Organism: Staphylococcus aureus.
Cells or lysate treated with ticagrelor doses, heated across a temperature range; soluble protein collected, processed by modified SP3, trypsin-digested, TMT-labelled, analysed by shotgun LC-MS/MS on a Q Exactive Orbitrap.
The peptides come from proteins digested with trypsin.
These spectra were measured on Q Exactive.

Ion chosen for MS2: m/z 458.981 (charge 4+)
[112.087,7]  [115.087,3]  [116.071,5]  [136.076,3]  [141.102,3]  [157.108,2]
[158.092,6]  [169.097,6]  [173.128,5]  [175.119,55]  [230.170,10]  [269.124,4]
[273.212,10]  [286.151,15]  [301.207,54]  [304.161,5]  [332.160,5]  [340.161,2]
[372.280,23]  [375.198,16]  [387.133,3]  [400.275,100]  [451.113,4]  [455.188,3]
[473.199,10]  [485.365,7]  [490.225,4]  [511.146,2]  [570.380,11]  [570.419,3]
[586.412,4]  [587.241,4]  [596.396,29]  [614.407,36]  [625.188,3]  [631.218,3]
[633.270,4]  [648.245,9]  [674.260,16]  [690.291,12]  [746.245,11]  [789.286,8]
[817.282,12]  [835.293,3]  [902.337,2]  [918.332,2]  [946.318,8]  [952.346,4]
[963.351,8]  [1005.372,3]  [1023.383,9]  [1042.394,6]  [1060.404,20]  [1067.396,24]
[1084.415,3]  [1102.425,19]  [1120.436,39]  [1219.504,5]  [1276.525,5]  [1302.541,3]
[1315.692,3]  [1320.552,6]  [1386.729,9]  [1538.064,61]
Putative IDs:
- (tmt)-AVITVPAYFNDAER, carrying a calcium ion in place of two protons (+37.947 Da) at an undetermined site 90%
Protein match: Chaperone protein DnaK (dnaK, P45554)
Organism: Staphylococcus aureus
Neutral mass: 1831.895 Da
Assigned peaks: {"112.087": "immonium R-NH3", "136.076": "immonium Y", "141.102": "internal PA-CO", "157.108": "y1-H2O", "158.092": "y1-NH3", "169.097": "internal PA", "175.119": "y1", "230.170": "whole tag", "273.212": "a1", "286.151": "y2-H2O", "301.207": "b1", "304.161": "y2", "332.160": "internal PAY", "372.280": "a2", "375.198": "y3", "400.275": "b2", "485.365": "a3", "511.146": "y4-NH3", "586.412": "a4", "596.396": "b4-H2O", "614.407": "b4", "625.188": "y5-NH3", "746.245": "internal PAYFND(ca)", "789.286": "y6", "952.346": "y7", "1005.372": "y8-H2O", "1023.383": "y8", "1102.425": "y9-H2O", "1120.436": "y9", "1219.504": "y10", "1302.541": "y11-H2O", "1320.552": "y11"}